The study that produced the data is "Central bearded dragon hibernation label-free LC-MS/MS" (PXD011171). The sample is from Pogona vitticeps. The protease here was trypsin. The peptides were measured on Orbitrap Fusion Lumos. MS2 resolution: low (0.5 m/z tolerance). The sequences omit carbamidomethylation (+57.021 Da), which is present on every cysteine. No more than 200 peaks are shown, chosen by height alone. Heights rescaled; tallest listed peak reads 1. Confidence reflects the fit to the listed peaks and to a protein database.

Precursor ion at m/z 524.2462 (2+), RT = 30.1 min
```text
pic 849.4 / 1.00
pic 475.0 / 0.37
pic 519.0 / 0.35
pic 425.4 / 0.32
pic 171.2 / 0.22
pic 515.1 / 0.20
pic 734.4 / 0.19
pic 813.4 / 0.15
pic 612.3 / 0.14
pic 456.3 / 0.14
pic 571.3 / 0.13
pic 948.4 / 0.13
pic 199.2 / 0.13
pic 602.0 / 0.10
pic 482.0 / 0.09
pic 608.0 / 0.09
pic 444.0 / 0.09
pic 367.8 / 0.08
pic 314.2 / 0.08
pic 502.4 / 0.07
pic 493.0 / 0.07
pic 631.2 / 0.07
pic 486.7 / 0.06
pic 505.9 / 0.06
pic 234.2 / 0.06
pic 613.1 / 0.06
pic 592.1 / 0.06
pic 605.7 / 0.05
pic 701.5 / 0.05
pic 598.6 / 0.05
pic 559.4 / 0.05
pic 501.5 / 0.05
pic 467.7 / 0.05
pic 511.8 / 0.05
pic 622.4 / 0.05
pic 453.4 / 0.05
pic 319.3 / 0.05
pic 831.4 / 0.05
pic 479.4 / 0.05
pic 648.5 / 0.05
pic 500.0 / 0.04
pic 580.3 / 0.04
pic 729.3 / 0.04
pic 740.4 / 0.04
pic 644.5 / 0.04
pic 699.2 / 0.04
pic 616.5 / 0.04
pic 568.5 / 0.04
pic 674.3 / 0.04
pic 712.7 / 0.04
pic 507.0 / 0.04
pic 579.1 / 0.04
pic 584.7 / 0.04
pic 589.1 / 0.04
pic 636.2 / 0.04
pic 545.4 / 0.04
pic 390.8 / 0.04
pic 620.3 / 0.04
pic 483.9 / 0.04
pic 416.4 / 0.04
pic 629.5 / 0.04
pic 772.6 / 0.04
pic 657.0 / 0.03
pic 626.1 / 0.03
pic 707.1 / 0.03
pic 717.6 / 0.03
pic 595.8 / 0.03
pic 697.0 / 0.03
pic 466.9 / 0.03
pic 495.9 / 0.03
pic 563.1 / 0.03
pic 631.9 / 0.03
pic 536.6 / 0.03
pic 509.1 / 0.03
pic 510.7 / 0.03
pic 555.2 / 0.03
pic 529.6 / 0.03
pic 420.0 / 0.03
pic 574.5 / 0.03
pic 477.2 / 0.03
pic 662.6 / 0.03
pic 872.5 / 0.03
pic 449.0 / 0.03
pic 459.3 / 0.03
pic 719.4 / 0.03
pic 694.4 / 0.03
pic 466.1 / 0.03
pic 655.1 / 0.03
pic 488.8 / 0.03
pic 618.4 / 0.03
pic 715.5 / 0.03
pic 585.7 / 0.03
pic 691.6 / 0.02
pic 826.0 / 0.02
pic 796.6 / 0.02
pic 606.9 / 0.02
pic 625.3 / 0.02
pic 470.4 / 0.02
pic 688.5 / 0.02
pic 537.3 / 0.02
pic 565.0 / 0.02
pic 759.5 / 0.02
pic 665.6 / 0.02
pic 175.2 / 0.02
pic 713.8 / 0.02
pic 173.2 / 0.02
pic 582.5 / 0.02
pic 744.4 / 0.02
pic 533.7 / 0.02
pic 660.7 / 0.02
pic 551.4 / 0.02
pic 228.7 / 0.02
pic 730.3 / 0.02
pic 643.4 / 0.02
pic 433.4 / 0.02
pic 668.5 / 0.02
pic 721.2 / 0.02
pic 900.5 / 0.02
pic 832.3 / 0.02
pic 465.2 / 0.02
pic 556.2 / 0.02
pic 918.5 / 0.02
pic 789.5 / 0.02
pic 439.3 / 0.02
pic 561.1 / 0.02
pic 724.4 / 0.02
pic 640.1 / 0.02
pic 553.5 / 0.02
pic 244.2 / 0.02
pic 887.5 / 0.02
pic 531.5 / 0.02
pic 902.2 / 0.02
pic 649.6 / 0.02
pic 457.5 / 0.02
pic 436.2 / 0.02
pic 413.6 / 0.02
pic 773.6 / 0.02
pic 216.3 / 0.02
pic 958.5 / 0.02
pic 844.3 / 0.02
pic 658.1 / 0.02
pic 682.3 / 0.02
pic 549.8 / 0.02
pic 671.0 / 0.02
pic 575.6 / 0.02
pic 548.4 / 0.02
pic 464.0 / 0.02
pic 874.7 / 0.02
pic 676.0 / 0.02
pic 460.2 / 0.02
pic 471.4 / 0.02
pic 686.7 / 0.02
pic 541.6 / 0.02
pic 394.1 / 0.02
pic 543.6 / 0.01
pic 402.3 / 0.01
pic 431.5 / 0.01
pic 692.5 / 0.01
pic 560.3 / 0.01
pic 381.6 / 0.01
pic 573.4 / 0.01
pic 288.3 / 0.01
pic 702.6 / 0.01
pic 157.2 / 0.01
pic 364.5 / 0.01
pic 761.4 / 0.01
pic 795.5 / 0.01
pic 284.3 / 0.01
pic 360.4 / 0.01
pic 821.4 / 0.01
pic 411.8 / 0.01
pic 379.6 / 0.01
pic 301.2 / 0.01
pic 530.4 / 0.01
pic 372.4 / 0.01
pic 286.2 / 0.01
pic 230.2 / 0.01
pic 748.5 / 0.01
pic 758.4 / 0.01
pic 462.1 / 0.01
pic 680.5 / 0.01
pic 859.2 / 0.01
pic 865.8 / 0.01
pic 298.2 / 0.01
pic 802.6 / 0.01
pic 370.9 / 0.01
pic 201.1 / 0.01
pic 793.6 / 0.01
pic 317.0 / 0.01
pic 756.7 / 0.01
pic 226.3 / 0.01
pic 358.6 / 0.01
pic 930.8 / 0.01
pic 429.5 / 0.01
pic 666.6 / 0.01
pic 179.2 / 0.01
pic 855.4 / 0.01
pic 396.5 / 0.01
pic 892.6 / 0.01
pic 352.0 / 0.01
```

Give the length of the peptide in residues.
Its length is 9 residues.

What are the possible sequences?
VVDYDHGSR
Probability: 99%

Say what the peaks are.
ion	m/z
a2	171.2
y1	175.2
b2	199.2
b3	314.2
y6++	367.8
y7++	425.4
y4	456.3
y4 isotope	457.5
b4-H2O	459.3
y8++	475.0
b4	477.2
p-H2O++	515.1
y5	571.3
b6	729.3
b6 isotope	730.3
y6	734.4
y7-H2O	831.4
y7-H2O isotope	832.3
y7	849.4
y8	948.4

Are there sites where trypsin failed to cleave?
No missed sites.

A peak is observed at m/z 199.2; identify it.
m/z 199.2 is labelled b2, which refers to the first 2 residues (VV), charge 1+.